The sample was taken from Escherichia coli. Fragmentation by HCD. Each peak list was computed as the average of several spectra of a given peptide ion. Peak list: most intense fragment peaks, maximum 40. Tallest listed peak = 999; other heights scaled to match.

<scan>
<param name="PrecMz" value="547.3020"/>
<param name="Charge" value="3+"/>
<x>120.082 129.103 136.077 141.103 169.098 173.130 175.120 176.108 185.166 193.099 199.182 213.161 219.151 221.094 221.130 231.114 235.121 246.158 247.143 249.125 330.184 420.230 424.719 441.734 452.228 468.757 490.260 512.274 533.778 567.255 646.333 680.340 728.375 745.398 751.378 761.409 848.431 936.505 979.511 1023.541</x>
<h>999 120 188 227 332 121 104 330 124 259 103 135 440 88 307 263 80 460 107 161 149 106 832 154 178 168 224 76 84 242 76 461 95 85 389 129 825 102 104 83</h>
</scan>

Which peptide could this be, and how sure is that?
FTVLISPHVNK[Carbamyl]DAR
Estimated confidence: almost certain

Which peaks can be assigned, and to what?
175.120: y1+; 246.158: y2+; 646.333: y5+; 745.398: y6+; 441.734: y7++; 979.511: y8+; 490.260: y8++; 533.778: y9++; 249.125: b2+; 728.375: y6-NH3+; 231.114: b2-H2O+; 330.184: b3-H2O+; 221.130: a2+; 120.082: immonium F